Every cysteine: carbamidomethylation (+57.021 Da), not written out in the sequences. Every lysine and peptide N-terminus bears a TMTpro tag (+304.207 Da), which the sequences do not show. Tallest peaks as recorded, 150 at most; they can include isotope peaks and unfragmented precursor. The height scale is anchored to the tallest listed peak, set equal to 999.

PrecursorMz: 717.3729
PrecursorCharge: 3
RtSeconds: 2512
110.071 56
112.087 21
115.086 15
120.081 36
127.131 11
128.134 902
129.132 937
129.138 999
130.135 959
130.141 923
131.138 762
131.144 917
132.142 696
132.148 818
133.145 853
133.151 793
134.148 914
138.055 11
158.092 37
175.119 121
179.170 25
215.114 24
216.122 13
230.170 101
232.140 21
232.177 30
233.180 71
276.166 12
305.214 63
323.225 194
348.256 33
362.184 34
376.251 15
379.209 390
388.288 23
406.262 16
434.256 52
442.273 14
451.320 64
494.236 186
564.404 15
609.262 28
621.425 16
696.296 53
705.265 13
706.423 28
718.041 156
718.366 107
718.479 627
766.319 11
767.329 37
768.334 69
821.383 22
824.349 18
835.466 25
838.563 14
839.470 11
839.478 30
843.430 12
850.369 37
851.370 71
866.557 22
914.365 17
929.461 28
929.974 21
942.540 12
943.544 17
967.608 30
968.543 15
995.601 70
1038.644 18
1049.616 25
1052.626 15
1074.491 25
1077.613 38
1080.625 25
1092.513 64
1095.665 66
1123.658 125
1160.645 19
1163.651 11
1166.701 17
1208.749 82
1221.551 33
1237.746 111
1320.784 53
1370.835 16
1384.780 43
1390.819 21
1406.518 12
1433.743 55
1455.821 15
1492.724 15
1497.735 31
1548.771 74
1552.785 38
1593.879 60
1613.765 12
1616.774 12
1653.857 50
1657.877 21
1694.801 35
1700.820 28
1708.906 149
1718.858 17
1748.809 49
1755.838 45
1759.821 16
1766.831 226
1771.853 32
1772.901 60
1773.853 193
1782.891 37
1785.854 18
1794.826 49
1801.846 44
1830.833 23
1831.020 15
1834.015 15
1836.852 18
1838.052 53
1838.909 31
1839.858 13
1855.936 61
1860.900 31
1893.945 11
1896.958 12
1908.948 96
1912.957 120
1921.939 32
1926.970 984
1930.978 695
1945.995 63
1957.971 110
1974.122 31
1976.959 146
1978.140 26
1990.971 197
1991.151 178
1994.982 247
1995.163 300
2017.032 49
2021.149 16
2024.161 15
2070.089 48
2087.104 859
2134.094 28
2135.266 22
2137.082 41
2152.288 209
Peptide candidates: {"EKEQLM(+15.99)ASDDFGR": "99%"}
Cleavages seen: 12 of 12
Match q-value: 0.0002
Neutral mass: 2149.097 Da
Stretches of unproven order: none
Peak annotations:
112.087 → imm. R-NH3
120.081 → imm. F
127.131 → reporter ion
128.134 → reporter ion
129.132 → reporter ion
129.138 → reporter ion
130.135 → reporter ion
130.141 → reporter ion
131.138 → reporter ion
131.144 → reporter ion
132.142 → reporter ion
132.148 → reporter ion
133.145 → reporter ion
133.151 → reporter ion
134.148 → reporter ion
158.092 → y1-NH3
175.119 → y1
215.114 → y2-NH3
232.140 → y2
305.214 → whole tag
362.184 → y3-NH3
379.209 → y3
406.262 → a1
434.256 → b1
494.236 → y4
609.262 → y5
696.296 → y6
767.329 → y7
838.563 → a2
850.369 → y8-CH4SO
866.557 → b2
914.365 → y8
967.608 → a3
995.601 → b3
1095.665 → a4
1123.658 → b4
1390.819 → b7-CH4SO
1957.971 → b12-H2O

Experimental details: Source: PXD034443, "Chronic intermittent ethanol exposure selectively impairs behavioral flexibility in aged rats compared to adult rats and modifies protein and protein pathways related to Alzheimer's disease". Sample: Rattus norvegicus. Recorded for this sample: material: hippocampus; time: aged (70 weeks old at start); tmt mix: ethanol gavage and water gavage rats; fraction: 20. Proteins were cut into peptides with trypsin. Mass spectrometer: Q Exactive HF.